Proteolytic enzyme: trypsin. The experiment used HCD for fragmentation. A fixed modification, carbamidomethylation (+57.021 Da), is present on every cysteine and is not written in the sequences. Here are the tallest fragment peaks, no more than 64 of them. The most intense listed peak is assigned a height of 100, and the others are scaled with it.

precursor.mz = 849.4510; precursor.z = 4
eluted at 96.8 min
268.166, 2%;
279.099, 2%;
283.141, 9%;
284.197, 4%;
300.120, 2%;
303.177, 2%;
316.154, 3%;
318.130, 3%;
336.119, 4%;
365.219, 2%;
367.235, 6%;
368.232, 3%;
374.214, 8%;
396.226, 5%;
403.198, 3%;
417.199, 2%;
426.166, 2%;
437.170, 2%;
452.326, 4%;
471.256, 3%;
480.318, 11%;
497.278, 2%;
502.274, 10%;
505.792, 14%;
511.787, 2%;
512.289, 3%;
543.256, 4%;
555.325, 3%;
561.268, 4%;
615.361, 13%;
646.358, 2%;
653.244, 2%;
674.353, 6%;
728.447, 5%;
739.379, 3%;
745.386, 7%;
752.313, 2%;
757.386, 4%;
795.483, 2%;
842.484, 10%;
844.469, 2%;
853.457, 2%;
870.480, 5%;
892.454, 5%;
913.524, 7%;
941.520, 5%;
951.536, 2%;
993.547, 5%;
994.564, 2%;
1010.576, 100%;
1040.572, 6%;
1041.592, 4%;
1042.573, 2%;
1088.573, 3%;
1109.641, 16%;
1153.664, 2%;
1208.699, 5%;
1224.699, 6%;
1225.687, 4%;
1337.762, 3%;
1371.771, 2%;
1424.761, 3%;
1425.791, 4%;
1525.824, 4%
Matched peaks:
303.177	y2 +QR
374.214	y3 +A
502.274	y4 +Q
615.361	y5 +L
728.447	y6 +L
842.484	y7 +N
913.524	y8 +A
1010.576	y9 +P
505.792	y9^2
1109.641	y10 +V
555.325	y10^2
1208.699	y11 +V
1337.762	y12 +E
1525.824	y14 +TS
284.197	b3 +LGI
480.318	b5 +PV
795.483	b8 +PAF
1040.572	b11 +SSA
1153.664	b12 +L
1224.699	b13 +A
1371.771	b14 +F
993.547	y9-17
497.278	y9-17^2
951.536	b10-18
452.326	a5
268.166	GIP internal
279.099	YD internal
283.141	PAN internal
300.120	TSE-18 internal
318.130	TSE internal
336.119	YDG internal
365.219	PVPA internal
367.235	GIPV internal
396.226	PANL internal
403.198	PAFS internal
417.199	TSEV internal
426.166	FYD internal
437.170	DGYT internal
512.289	PVPAF internal
561.268	PAFSSA internal
Best candidate: LGIPVPAFSSALAFYDGYTSEVVPANLLQAQR, 99%
Modifications: none
Molecular formula: C157H240N38O46
Monoisotopic mass: 3393.7609 Da
Mass error: +4.1 ppm
Bond coverage: 19 of 31
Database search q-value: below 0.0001
Observed mass: 3393.775 Da